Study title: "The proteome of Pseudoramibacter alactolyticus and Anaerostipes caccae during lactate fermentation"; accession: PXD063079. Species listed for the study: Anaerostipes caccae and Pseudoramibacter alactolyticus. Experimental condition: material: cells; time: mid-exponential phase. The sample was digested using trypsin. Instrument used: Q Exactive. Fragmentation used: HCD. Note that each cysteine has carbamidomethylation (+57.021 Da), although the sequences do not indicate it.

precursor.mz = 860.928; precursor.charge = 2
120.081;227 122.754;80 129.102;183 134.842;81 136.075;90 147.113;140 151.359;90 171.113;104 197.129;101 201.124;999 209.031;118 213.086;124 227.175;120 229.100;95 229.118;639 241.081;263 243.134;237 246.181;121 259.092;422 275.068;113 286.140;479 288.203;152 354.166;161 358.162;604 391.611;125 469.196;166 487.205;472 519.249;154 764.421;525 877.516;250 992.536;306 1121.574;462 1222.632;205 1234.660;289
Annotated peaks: y_1 (147.11), y_2 (246.18), y_6 (764.42), y_8 (992.54), y_9 (1121.57), y_10 (1234.66), b_2 (229.12), b_3 (358.16), b_4 (487.21), y_1-H2O (129.10), b_4-H2O (469.20), a_2 (201.12), internal-EE-H2O (241.08), internal-LE (243.13), internal-EE (259.09), internal-LP[Oxidation]YE (519.25), imm Y (136.08)
Suggested sequence: DLEEIEDLP[Oxidation]YELVK
Confidence: 70%
Not ruled out: another sequence or form 30%